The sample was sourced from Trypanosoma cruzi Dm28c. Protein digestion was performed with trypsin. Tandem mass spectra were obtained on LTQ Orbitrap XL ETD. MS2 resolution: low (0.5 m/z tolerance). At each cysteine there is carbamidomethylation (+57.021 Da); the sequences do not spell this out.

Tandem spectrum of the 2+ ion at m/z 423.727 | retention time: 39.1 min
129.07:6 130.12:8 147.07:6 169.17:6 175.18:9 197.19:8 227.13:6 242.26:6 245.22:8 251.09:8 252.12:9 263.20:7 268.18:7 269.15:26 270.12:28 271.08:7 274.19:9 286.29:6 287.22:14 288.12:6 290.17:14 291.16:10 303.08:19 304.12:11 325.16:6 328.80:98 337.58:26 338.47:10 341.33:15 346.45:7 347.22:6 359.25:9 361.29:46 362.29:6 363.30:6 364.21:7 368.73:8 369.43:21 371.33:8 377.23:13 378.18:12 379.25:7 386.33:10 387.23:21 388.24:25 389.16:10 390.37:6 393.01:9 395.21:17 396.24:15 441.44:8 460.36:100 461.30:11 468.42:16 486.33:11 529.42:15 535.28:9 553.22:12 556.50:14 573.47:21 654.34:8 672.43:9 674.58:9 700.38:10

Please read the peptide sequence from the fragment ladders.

The precursor m/z of 423.727 at charge 2+ translates to a neutral mass of 845.439 Da.

y ladder, read from the C-terminal end, beginning with water plus a proton (19.018):
y1 175.18: +156.16 = R
y2 361.29: +186.11 = W
y3 460.36: +99.07 = V
y4 573.47: +113.11 = L/I
y5 674.58: +101.11 = T
From the end of the y ladder to the whole peptide (MH+): 171.87 = maybe A + T, or D + G; order not shown

b series, N-terminal end first, starting from the mass of a proton (1.007):
b ion 274.19: +273.18 = maybe C(+57.02) + L/I, or S + W; order not shown
b ion 387.23: +113.04 = L/I
b ion 486.33: +99.10 = V
b ion 672.43: +186.10 = W
Delta mass, final b ion to full peptide (MH+ minus water): 156.01 = R

Reading, N- to C-terminus: [gap 171.87]TLVWR (unresolved stretches are given as masses). L = Leu or Ile.

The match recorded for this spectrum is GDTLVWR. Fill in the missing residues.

171.87: GD, 172.048 by calculation
Calculated mass 845.440 Da; observed 845.439 Da.

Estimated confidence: confident
What each peak is: 175.18 [y1], 274.19 [b3], 287.22 [y4²⁺], 328.80 [y5-H2O²⁺], 361.29 [y2], 362.29 [y2 13C], 387.23 [b4], 460.36 [y3], 461.30 [y3 13C], 486.33 [b5], 573.47 [y4], 654.34 [b6-H2O], 672.43 [b6], 674.58 [y5]